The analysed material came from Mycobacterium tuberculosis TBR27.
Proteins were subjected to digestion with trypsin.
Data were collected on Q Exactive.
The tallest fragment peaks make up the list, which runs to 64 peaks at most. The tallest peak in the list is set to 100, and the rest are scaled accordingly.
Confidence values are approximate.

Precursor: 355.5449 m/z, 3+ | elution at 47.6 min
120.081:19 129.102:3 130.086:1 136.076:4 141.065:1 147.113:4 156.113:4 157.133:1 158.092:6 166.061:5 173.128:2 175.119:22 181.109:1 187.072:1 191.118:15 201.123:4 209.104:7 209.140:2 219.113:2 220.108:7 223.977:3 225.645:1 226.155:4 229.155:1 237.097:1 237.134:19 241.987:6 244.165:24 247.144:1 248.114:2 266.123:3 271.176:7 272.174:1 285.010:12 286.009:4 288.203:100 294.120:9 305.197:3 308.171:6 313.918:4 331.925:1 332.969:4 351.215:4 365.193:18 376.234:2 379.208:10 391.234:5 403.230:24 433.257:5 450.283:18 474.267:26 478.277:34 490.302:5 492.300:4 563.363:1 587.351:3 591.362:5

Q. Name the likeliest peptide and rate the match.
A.
  VHAGLLADLR (high)

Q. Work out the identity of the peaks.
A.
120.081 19 ?
129.102 3 ?
130.086 1 ?
136.076 4 ?
141.065 1 ?
147.113 4 ?
156.113 4 ?
157.133 1 ?
158.092 6 y1-NH3
166.061 5 ?
173.128 2 ?
175.119 22 y1
181.109 1 int HA-CO
187.072 1 int AD
191.118 15 ?
201.123 4 ?
209.104 7 int HA
209.140 2 a2
219.113 2 ?
220.108 7 ?
223.977 3 ?
225.645 1 ?
226.155 4 ?
229.155 1 ?
237.097 1 ?
237.134 19 b2
241.987 6 ?
244.165 24 ?
247.144 1 ?
248.114 2 ?
266.123 3 int HAG
271.176 7 y2-NH3
272.174 1 ?
285.010 12 ?
286.009 4 ?
288.203 100 y2
294.120 9 ?
305.197 3 ?
308.171 6 b3
313.918 4 ?
331.925 1 ?
332.969 4 ?
351.215 4 ?
365.193 18 b4
376.234 2 ?
379.208 10 int HAGL
391.234 5 ?
403.230 24 y3
433.257 5 ?
450.283 18 a5
474.267 26 y4
478.277 34 b5
490.302 5 ?
492.300 4 ?
563.363 1 a6
587.351 3 y5
591.362 5 b6

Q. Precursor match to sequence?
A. theoretical_mz=355.5452; error=-0.9 ppm.

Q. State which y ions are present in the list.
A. y1, y2, y3, y4 and y5.

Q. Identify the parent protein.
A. Bifunctional purine biosynthesis protein PurH (purH, P9WHM7), residues 78 to 87.

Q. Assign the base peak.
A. m/z 288.203 is assigned as y2, that is, the last 2 residues (LR), charge 1+.